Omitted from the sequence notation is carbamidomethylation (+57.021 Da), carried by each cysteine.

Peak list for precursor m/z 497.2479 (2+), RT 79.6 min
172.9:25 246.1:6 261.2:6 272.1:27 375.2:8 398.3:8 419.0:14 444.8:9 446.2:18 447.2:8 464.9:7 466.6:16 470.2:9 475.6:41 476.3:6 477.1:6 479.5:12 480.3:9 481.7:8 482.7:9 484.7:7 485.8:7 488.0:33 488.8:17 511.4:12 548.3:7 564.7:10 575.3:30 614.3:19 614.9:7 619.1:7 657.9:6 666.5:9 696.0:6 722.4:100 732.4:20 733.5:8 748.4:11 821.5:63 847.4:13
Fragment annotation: 246.1 [y_2 +VK], 375.2 [y_3 +E], 446.2 [y_4 +A], 575.3 [y_5 +E], 722.4 [y_6 +F], 821.5 [y_7 +V], 172.9 [b_1 +(+43.01)-E], 272.1 [b_2 +V], 419.0 [b_3 +F], 548.3 [b_4 +E], 619.1 [b_5 +A], 748.4 [b_6 +E], 847.4 [b_7 +V], 488.0 [precursor-H2O^2]
Possible peptides:
#1 (+43.01)-EVFEAEVK: fairly confident
PTMs: carbamylation on the N-terminus; Chemical formula: C44H68N10O16; Mass error: -0.2 ppm; Matched intensity: 56%; Bond coverage: 7 of 7; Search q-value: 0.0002; Protein: Small ribosomal subunit protein bS1 homolog (ypfD, P38494); Observed mass: 992.481 Da; Order not fixed by the main ion series: none

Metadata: Origin (species): Bacillus subtilis subsp. subtilis str. 168. Conditions of this sample: strain: 168 trp+; material: cells; extract: Lys-C digest; method: LTQ Orbitrap Elite, CID. Peptide fragmentation: CID. Fragment tolerance: 0.5 m/z.